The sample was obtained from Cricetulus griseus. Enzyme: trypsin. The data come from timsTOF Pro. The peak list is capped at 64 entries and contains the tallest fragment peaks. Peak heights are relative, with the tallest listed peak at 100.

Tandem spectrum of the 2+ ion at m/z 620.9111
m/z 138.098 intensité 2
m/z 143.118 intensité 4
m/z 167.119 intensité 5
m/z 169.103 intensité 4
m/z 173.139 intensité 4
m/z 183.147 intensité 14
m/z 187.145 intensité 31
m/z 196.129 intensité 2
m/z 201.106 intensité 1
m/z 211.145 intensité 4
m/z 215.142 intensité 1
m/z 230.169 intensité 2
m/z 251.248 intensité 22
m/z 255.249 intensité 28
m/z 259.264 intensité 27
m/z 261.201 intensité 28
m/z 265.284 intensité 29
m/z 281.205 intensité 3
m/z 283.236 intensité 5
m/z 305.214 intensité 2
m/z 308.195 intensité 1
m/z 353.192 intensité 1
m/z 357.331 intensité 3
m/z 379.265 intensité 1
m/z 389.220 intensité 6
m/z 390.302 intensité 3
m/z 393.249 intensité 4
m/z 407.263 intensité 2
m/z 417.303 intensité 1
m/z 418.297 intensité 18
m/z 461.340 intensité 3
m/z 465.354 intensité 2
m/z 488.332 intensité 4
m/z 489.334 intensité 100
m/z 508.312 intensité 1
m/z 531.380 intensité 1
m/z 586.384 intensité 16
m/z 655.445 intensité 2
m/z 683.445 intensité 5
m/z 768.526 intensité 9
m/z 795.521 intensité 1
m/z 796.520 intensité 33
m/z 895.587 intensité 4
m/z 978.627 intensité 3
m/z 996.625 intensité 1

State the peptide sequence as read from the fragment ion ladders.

The precursor at m/z 620.9111, charge 2+, has a neutral mass of 1239.808 Da.

b fragments, read from the N-terminus, starting with one proton (1.007):
b1 418.297: +417.290 = L/I with the terminal +304.21
b2 489.334: +71.037 = A
b3 586.384: +97.050 = P
b4 683.445: +97.061 = P
b5 796.520: +113.075 = L/I
b6 895.587: +99.067 = V
b7 996.625: +101.038 = T
Remainder from the last b ion to MH+ minus water: 226.18 = tentatively L/I + L/I

These singly charged ions give only part of the sequence: [TMTpro]-LAPPLVT{226.18}. L = Leu or Ile.

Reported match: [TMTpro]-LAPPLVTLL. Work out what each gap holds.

The gap of 226.18 is LL, calculated 226.168.
Peptide mass: 1239.813 Da (calculated).

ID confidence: 99%
Annotation: 655.445 = y6, 418.297 = b1, 489.334 = b2, 586.384 = b3, 683.445 = b4, 796.520 = b5, 895.587 = b6, 996.625 = b7, 978.627 = b7-H2O, 390.302 = a1, 461.340 = a2, 768.526 = a5, 183.147 = internal PL-CO, 211.145 = internal PL, 308.195 = internal PPL, 407.263 = internal PPLV, 508.312 = internal PPLVT, 305.214 = cleaved tag